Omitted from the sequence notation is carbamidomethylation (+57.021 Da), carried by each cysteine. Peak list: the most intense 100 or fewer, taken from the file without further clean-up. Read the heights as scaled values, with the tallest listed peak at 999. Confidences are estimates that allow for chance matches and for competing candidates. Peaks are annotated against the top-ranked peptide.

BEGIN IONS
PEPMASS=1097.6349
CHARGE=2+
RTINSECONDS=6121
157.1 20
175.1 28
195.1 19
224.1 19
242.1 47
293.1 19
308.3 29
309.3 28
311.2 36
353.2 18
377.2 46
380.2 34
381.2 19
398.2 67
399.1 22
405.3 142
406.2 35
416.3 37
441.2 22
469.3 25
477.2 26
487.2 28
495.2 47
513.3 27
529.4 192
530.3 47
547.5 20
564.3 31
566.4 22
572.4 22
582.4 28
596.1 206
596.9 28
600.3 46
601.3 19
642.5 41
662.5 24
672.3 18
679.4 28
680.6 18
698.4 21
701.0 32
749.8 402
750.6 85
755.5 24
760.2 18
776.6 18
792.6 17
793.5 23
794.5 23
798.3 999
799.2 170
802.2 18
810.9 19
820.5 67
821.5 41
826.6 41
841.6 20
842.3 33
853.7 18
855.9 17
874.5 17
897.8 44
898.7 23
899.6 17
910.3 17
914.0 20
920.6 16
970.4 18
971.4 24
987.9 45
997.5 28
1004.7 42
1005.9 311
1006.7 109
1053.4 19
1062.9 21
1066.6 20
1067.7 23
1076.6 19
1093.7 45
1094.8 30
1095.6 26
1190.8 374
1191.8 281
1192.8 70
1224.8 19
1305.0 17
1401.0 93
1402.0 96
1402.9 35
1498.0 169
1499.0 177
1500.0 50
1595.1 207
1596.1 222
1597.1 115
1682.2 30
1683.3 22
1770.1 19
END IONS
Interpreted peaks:
175.1,y1
529.4,y5
642.5,y6
755.5,y7
826.6,y8
1093.7,y11
1190.8,y12
596.1,y12(2+)
1401.0,y14
701.0,y14(2+)
1498.0,y15
749.8,y15(2+)
1595.1,y16
798.3,y16(2+)
1682.2,y17
1005.9,y21(2+)
513.3,b6
600.3,b7
794.5,b9
1004.7,b11
582.4,b7-18
679.4,b8-18
572.4,a7
530.3,y5+i
601.3,b7+i
1094.8,y11+i
1191.8,y12+i
1402.0,y14+i
1499.0,y15+i
1596.1,y16+i
1683.3,y17+i
Proposed peptide: ALPGSSSPPPLPPVAALLPGSLR
ID confidence: high
Not ruled out: none
Modified residues: none
Formula: C101H168N26O28
Calculated monoisotopic mass: 2193.2521 Da
Error: +1.4 ppm
Backbone bonds with an ion: 12 of 22
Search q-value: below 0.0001
Protein match: Uncharacterized protein (TGME49_234270, S8GEH3)
Residues: 1131-1153
Protein's organism: Toxoplasma gondii
Neutral mass: 2193.255 Da

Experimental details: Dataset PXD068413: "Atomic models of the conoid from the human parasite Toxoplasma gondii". The material is from Toxoplasma gondii. Cleavage enzyme: trypsin. These spectra were measured on Orbitrap Eclipse. The fragment scans are low resolution (about ±0.5 m/z).